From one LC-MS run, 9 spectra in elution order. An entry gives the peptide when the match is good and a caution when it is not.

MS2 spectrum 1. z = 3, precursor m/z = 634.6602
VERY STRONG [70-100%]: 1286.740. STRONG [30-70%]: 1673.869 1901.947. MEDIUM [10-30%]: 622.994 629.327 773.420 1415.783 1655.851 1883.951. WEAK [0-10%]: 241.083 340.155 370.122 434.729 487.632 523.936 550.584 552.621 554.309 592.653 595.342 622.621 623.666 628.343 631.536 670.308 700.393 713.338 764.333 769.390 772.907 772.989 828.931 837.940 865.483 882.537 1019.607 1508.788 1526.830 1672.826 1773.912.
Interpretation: EVEEEPGIHSLKHNKR
Certainty: high, 90%
Matched peaks:
- 554.309: y4
- 882.537: y7
- 595.342: y10^2+
- 1286.740: y11
- 1415.783: y12
- 772.907: y13^2+
- 1673.869: y14
- 865.483: y7-17
- 1526.830: y13-18
- 1655.851: y14-18
- 828.931: y14-17^2+
- 340.155: b3-18

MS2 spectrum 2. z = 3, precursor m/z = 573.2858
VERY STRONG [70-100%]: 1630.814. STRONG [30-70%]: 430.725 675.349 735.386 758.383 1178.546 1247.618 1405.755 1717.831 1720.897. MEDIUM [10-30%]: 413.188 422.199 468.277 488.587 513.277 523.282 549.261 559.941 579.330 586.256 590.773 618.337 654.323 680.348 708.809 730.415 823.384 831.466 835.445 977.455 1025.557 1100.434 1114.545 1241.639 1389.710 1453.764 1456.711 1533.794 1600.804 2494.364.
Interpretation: SPQVKPASTM(ox)GM(ox)GPLGK
Certainty: high, 90%
Matched peaks:
- 618.337: y6
- 675.349: y7
- 1178.546: y12
- 1533.794: y15
- 1630.814: y16
- 758.383: y15-18^2+
- 523.282: b5-17

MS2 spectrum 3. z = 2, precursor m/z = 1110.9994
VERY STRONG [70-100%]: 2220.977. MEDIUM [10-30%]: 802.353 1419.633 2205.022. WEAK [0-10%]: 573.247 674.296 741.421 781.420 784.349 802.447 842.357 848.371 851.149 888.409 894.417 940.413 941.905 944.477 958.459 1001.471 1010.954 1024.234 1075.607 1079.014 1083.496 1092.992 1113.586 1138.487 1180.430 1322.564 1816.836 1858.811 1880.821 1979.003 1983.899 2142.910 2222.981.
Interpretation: VSEEQTQPPSPAGAGM(ox)STAM(ox)GR
Certainty: high, 90%
Matched peaks:
- 842.357: y8
- 1138.487: y12
- 1322.564: y14
- 1419.633: y15
- 573.247: b5
- 674.296: b6
- 802.353: b7
- 1083.496: b10
- 784.349: b7-18
- 2220.977: prec

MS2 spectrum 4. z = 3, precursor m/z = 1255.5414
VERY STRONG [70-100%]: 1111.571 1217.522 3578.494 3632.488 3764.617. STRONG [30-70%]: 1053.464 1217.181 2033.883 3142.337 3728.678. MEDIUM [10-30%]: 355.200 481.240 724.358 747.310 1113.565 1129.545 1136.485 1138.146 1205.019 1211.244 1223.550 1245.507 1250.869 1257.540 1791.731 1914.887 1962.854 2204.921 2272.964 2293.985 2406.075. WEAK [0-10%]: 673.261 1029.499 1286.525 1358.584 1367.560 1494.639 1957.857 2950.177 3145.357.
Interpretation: NAGNAEDPHTETQQPEATAAATSNPSSM(ox)TDTPGNPAAP
Certainty: low, 60%
Matched peaks:
- 355.200: y4
- 724.358: y8
- 1358.584: y14
- 1217.522: y37^3+
- 747.310: b14^2+
- 1962.854: b19
- 2033.883: b20
- 3142.337: b31
- 3578.494: b36
- 1957.857: y21-17
- 3632.488: b37-17
- 3764.617: prec

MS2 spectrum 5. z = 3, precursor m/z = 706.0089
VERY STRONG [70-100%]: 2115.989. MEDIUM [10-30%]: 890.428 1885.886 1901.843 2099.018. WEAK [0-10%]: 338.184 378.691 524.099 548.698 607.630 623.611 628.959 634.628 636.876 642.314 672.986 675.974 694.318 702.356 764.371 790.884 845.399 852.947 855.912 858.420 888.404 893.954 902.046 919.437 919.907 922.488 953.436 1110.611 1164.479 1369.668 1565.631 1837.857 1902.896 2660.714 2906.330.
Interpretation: TIQEM(ox)QQKLEDFRDYR
Certainty: high, 90%
Matched peaks:
- 338.184: y2
- 378.691: y5^2+
- 1369.668: y10
- 1901.843: y14
- 634.628: y14^3+

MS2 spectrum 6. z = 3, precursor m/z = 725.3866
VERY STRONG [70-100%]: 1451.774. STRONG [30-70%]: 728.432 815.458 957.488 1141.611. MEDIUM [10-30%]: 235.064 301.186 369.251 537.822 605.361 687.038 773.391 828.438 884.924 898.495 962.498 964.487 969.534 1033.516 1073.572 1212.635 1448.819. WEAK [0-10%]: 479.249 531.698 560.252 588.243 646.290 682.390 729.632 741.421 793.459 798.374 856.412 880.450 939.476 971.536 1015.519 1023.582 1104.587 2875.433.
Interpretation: KGAILSEEELAAM(ox)SPTAAAVAK
Certainty: high, 90%
Matched peaks:
- 728.432: y8
- 815.458: y9
- 962.498: y10
- 1033.516: y11
- 1104.587: y12
- 828.438: b8
- 957.488: b9
- 479.249: b9^2+
- 1141.611: b11
- 1212.635: b12
- 898.495: y10-64
- 969.534: y11-64
- 1015.519: y11-18
- 682.390: b7-17
- 939.476: b9-18

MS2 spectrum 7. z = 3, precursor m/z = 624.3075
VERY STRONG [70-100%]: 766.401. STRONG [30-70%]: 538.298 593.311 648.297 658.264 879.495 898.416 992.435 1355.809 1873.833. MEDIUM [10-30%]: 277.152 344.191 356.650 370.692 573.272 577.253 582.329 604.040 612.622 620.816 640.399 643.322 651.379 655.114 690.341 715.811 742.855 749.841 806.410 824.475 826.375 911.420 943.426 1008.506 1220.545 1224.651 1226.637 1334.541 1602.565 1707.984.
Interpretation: SKM(ox)DVAQSELDIYLSR
Certainty: high, 90%
Matched peaks:
- 538.298: y4
- 651.379: y5
- 766.401: y6
- 879.495: y7
- 648.297: b6
- 992.435: b9
- 1220.545: b11

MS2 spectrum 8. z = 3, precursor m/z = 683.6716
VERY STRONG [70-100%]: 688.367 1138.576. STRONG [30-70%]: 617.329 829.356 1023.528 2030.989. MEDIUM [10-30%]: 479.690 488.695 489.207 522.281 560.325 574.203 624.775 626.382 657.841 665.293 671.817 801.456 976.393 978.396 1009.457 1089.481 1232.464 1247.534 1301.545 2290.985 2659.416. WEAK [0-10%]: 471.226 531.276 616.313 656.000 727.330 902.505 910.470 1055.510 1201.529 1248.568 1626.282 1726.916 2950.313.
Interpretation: QQGFDRNMLGTLAGANSLR
Certainty: high, 90%
Matched peaks:
- 560.325: y5
- 617.329: y6
- 688.367: y7
- 801.456: y8
- 902.505: y9
- 489.207: b8^2+
- 1248.568: b11
- 829.356: b7-17

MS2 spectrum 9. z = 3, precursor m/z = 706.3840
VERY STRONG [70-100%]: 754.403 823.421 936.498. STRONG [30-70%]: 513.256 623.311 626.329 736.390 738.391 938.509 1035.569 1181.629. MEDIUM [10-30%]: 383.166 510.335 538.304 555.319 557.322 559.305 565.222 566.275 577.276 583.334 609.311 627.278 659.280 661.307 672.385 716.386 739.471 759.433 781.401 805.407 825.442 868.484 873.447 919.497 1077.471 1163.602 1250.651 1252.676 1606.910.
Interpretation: AQEALLQLSQVLSLM(ox)ETVK
Certainty: high, 90%
Matched peaks:
- 623.311: y5
- 736.390: y6
- 823.421: y7
- 936.498: y8
- 1035.569: y9
- 1250.651: y11
- 513.256: b5
- 754.403: b7
- 1181.629: b11
- 559.305: y5-64
- 672.385: y6-64
- 805.407: y7-18
- 919.497: y8-17
- 609.311: b6-17

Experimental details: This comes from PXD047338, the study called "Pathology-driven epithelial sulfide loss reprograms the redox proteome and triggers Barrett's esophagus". Organism(s): Homo sapiens. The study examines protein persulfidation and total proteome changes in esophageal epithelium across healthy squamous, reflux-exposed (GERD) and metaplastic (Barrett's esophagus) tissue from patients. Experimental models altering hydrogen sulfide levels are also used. Sample details: material: esophageal biopsy. Peptides were generated by digestion with trypsin. The mass spectrometer was timsTOF Pro 2.